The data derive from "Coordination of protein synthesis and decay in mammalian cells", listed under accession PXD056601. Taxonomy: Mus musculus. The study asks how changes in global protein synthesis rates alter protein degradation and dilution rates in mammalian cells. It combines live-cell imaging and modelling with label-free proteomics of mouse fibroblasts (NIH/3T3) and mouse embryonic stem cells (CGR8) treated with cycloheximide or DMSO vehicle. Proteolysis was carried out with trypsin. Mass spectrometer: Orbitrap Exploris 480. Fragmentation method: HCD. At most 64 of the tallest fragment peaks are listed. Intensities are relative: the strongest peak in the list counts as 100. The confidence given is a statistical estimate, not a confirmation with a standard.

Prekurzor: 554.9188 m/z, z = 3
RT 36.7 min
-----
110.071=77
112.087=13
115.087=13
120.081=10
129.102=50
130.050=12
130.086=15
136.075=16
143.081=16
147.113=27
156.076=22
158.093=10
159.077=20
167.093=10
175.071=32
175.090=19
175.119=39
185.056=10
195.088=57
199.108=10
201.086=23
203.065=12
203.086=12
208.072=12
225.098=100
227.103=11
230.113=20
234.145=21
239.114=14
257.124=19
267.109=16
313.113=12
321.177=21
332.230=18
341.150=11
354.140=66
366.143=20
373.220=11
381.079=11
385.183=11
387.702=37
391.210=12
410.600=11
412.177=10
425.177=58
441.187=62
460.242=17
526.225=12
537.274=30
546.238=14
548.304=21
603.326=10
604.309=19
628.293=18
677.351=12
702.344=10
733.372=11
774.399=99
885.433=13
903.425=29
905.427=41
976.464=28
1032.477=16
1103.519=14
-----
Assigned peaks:
147.113,y1
332.230,y3
548.304,y5
677.351,y6
774.399,y7
387.702,y7²⁺
1032.477,y9
1103.519,y10
203.065,b2
129.102,y1-H2O
130.086,y1-NH3
885.433,y8-H2O
185.056,b2-H2O
313.113,b3-H2O
175.071,a2
230.113,int(SAA)
628.293,int(PETDGK)
ID: DSQSAAAEEPETDGKK
Estimated probability: 0.99
PTMs: none
Intensity explained: 28%
Cleavages seen: 8 of 15
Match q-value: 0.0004
Taxon: Mus musculus
Order taken from the database: D1-S2, Q3-A6, T12-D13, G14-K15